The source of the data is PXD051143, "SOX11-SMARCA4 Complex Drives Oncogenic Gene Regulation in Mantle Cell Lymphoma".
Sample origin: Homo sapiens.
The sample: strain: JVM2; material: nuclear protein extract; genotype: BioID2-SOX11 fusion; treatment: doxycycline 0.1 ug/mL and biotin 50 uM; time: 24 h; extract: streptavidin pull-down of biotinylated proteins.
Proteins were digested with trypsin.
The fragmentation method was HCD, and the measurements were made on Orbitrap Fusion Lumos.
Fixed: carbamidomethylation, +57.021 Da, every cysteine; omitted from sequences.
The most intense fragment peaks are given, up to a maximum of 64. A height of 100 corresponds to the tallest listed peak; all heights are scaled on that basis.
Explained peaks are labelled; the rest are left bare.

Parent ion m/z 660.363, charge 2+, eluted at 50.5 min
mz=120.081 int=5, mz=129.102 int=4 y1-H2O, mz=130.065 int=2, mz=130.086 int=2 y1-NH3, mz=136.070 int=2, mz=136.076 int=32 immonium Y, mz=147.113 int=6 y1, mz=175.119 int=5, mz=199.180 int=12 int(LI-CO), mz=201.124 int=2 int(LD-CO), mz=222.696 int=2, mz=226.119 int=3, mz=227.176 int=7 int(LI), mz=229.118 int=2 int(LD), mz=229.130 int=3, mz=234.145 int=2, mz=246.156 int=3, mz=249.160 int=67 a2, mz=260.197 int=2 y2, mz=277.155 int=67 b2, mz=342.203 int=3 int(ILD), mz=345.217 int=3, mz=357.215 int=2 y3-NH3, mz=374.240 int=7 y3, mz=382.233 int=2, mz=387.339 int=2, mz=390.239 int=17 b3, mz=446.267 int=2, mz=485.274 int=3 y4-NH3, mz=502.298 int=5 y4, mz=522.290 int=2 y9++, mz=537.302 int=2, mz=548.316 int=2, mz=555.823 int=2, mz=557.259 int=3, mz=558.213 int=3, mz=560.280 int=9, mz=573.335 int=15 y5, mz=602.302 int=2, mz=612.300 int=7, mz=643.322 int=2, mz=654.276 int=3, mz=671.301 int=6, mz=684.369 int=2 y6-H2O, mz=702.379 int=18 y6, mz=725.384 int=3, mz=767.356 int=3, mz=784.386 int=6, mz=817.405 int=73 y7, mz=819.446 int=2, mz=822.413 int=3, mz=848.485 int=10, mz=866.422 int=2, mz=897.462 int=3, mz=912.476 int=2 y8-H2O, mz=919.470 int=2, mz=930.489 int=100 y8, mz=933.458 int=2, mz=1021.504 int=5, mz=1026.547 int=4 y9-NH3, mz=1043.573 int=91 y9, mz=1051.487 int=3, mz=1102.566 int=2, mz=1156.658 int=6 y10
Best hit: YLILDEAQNIK
Probability: 99%
Modified residues: none | Elemental formula: C60H98N14O19 | Calculated monoisotopic mass: 1318.7133 Da | Protein match: Helicase SRCAP (SRCAP, Q6ZRS2) | Observed mass: 1318.711 Da | Order not shown by the fragments: none